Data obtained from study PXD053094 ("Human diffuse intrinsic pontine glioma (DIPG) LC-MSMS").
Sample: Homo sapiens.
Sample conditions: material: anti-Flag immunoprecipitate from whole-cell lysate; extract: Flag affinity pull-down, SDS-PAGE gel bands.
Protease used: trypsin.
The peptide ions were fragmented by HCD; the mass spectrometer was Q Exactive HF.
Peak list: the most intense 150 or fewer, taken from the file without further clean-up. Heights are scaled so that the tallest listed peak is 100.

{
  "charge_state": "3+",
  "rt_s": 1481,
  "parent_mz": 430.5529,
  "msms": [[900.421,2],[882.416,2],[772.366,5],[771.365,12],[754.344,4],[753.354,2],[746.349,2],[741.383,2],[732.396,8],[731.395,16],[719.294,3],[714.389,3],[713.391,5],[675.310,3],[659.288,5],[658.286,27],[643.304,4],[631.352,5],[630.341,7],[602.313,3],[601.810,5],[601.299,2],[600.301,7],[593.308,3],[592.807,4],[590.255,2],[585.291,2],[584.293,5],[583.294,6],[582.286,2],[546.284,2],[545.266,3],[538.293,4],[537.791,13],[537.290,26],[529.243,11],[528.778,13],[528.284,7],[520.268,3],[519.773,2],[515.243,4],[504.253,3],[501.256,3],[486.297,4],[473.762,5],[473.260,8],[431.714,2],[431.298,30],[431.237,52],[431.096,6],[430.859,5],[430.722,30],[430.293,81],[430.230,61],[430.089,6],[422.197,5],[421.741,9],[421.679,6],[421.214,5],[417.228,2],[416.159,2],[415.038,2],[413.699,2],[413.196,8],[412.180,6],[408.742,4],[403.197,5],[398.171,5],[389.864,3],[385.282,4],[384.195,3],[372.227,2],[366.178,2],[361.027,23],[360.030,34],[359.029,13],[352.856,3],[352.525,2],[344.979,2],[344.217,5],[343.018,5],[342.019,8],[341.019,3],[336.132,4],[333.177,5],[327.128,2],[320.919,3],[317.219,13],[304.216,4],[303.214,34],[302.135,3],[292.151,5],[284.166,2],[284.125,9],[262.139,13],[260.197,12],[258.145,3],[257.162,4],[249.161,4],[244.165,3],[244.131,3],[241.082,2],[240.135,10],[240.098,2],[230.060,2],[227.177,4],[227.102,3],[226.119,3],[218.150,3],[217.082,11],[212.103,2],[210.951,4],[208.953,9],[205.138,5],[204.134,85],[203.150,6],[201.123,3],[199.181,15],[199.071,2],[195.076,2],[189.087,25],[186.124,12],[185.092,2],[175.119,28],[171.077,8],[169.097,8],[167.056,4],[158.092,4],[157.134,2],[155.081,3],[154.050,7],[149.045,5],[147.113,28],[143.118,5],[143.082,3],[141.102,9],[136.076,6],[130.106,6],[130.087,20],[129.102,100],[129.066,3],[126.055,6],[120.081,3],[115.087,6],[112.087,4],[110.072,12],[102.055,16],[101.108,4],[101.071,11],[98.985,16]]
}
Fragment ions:
175.119 → y1
303.214 → y2
344.217 → y5^2+
408.742 → y6^2+
473.260 → y7^2+
537.290 → y8^2+
601.810 → y9^2+
217.082 → b2
158.092 → y1-17
528.284 → y8-18^2+
528.778 → y8-17^2+
592.807 → y9-18^2+
199.071 → b2-18
327.128 → b3-18
189.087 → a2
101.071 → Q immonium
101.108 → K immonium
102.055 → E immonium
112.087 → R-17 immonium
304.216 → y2 isotope
473.762 → y7^2+ isotope
537.791 → y8^2+ isotope
538.293 → y8^2+ 2nd isotope
593.308 → y9-18^2+ isotope
602.313 → y9^2+ isotope
Rank 1: SEQEELRDKR, near certain
Mods: none; Formula: C51H88N18O21; Explained intensity: 18%; Source protein: Protein KRI1 homolog (KRI1, Q8N9T8); Location: 562-571; Measured neutral mass: 1288.637 Da